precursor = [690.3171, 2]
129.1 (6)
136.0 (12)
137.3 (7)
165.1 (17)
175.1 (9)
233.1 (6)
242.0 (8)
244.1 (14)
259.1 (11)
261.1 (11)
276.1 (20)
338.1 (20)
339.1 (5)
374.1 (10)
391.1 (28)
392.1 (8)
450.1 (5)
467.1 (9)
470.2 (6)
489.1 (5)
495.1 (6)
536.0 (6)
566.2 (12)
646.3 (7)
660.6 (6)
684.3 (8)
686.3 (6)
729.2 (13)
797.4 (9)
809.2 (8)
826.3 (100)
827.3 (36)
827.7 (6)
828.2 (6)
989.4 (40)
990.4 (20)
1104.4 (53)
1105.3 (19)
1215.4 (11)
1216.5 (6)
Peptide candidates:
1. FQDYPYVEYR - 99%
Chemical formula: C66H86N14O19
Share of listed intensity explained: 78%
Bond coverage: 8 of 9
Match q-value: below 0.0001
Protein: Beta-ketoacyl synthase (Tery_3819, Q10Y11)
Order taken from the database: F1-Q2
Assignments:
imm. Y	136.0
y1	175.1
b2-NH3	259.1
b2	276.1
y2	338.1
b3-NH3	374.1
b3	391.1
b3 iso1	392.1
y3-NH3	450.1
y3	467.1
y7²⁺	495.1
b4-H2O	536.0
y4	566.2
y5	729.2
y6-NH3	809.2
y6	826.3
y6 iso1	827.3
y7	989.4
y7 iso1	990.4
y8	1104.4
y8 iso1	1105.3
y9-NH3	1215.4
y9-NH3 iso1	1216.5

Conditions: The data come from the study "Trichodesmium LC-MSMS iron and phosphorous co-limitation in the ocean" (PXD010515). The sample is from Trichodesmium erythraeum IMS101. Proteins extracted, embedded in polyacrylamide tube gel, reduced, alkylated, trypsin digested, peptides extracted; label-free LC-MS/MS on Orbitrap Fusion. Recorded for this sample: strain: IMS101. The enzyme used for digestion was trypsin. The spectra were recorded on Orbitrap Fusion. Fragments were measured at unit resolution, so match them within 0.5 m/z.